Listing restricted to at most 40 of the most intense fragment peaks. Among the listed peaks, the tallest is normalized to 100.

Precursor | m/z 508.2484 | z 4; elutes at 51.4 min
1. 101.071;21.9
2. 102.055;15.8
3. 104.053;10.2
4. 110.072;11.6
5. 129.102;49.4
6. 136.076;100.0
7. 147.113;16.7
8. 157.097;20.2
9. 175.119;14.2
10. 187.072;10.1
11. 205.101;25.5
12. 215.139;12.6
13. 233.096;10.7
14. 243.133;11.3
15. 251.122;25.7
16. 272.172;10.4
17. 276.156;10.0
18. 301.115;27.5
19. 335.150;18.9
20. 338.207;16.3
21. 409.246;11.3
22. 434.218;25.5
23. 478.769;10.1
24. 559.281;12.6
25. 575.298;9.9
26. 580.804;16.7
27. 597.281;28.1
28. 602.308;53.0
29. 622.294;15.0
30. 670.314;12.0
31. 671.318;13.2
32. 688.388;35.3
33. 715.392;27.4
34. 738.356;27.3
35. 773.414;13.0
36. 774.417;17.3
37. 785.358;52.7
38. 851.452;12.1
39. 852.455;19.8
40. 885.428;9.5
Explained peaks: 102.055 [imm. E], 104.053 [imm. M], 110.072 [imm. H], 136.076 [imm. Y], 175.119 [y1], 335.150 [y2], 434.218 [y3], 478.769 [b8-H2O^2], 580.804 [b10^2], 597.281 [y4]
Best candidate: LRLHHMSVADSGEYVC(+57.02)R (0.90)
Elemental formula: C85H136N28O26S2 | Calculated monoisotopic mass: 2028.9622 Da | Cleavages seen: 5 of 16 | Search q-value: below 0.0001 | Protein: Basement membrane-specific heparan sulfate proteoglycan core protein (Hspg2, Q05793) | Location: 2006-2022 | Observed mass: 2028.964 Da | Residues whose order the peaks leave open: L1-D10, S11-E13

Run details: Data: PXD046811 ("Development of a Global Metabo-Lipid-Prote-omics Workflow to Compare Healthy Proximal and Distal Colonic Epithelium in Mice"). Derived from Mus musculus. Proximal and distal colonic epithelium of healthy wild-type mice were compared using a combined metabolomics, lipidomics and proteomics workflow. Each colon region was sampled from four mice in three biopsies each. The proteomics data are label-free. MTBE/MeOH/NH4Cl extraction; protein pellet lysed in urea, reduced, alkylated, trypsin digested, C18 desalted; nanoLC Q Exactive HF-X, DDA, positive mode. Sample details: genotype: wild type; health: healthy. enzyme=trypsin. Data were collected with HCD fragmentation on Q Exactive HF-X.